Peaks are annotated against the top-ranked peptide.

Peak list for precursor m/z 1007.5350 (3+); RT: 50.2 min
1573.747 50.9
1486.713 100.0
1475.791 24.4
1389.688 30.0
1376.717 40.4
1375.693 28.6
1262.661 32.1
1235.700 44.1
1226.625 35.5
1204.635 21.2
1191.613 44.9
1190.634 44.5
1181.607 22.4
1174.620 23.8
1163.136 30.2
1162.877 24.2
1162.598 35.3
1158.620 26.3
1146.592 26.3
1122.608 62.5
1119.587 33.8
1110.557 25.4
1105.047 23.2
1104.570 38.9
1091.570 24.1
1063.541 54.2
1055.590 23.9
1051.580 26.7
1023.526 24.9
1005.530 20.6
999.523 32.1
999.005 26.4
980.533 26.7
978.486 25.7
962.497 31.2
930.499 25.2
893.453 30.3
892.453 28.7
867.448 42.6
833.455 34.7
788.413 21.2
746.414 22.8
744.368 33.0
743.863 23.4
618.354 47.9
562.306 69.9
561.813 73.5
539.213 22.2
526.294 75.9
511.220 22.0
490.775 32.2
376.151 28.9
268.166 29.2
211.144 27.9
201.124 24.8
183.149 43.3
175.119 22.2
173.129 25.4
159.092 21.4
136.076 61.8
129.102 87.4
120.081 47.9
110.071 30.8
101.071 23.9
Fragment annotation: 175.119 (y(1) +R) | 562.306 (y(5)) | 746.414 (y(7) +AI) | 833.455 (y(8) +S) | 962.497 (y(9) +E) | 1063.541 (y(10) +T) | 1226.625 (y(11) +Y) | 1389.688 (y(12) +Y) | 1486.713 (y(13) +P) | 743.863 (y(13)²⁺) | 1573.747 (y(14) +S) | 893.453 (y(16)²⁺ +LV) | 867.448 (b(9)) | 980.533 (b(10) +I) | 490.775 (b(10)²⁺) | 1051.580 (b(11) +A) | 526.294 (b(11)²⁺) | 1122.608 (b(12) +A) | 561.813 (b(12)²⁺) | 1235.700 (b(13) +L) | 618.354 (b(13)²⁺) | 511.220 (internal SPYY) | 101.071 (imm. Q) | 136.076 (imm. Y) | 744.368 (y(13)²⁺ isotope)
Possible identities:
  AVKGDDPALIAALLVSPYYTESAITQSAR (very high, 99%)
Calculated monoisotopic mass: 3019.5866 Da
Precursor mass error: -1.1 ppm
Matched intensity: 48%
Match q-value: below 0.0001
Protein: Uncharacterized protein (Amuc_1731, B2UMJ3)
Residues: 235-263
Species: Akkermansia muciniphila
Observed mass: 3019.583 Da

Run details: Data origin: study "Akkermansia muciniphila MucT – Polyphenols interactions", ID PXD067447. This one is from Akkermansia muciniphila ATCC BAA-835. Sample details: strain: MucT (ATCC BAA-835); material: cells; medium: basal medium; treatment: vehicle control; time: 21 h. For digestion, trypsin was used. Acquisition: HCD on Orbitrap Exploris 480.